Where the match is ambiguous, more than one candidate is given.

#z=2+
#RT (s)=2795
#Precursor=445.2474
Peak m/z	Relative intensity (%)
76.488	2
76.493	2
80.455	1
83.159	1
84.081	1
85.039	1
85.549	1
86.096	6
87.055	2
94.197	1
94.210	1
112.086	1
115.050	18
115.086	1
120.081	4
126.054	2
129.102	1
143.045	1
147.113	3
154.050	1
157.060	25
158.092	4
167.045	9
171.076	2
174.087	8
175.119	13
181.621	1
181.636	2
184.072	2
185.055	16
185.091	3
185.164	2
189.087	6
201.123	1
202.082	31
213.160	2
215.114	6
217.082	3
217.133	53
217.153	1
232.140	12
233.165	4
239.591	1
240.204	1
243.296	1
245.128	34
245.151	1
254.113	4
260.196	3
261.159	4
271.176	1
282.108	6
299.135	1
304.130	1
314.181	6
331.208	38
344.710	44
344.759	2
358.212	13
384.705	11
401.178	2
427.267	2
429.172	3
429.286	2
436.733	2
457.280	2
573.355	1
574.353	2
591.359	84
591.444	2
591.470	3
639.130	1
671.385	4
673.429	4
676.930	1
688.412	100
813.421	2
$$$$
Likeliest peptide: SNPFIVGR
Estimated confidence: 50%
Also possible: SNPFLVGR 50%
Annotated peaks for the leading candidate: {"175.119": "y1", "232.140": "y2", "331.208": "y3", "591.359": "y5", "688.412": "y6", "344.710": "y6^2+", "202.082": "b2", "299.135": "b3", "158.092": "y1-NH3", "215.114": "y2-NH3", "314.181": "y3-NH3", "427.267": "y4-NH3", "671.385": "y6-NH3", "184.072": "b2-H2O", "185.055": "b2-NH3", "282.108": "b3-NH3", "429.172": "b4-NH3", "174.087": "a2", "436.733": "parent-NH3^2+", "185.164": "int(IV-CO)", "213.160": "int(IV)", "217.133": "int(PF-CO)", "233.165": "int(FI-CO)", "245.128": "int(PF)", "261.159": "int(FI)", "358.212": "int(PFI)", "457.280": "int(PFIV)", "86.096": "imm. L/I", "87.055": "imm. N", "112.086": "imm. R-NH3", "120.081": "imm. F"}

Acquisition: The biological material was derived from Arabidopsis thaliana. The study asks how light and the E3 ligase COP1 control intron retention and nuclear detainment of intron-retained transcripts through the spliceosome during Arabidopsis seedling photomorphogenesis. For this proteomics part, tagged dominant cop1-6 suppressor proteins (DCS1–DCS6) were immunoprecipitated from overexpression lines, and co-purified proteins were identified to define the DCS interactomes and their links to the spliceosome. Sample conditions: genotype: DCS2 overexpression (YFP tag); treatment: immunoprecipitation bait DCS2 (YFP tag). Protein cleavage by trypsin. MS2 spectra: HCD, acquired on Orbitrap Fusion.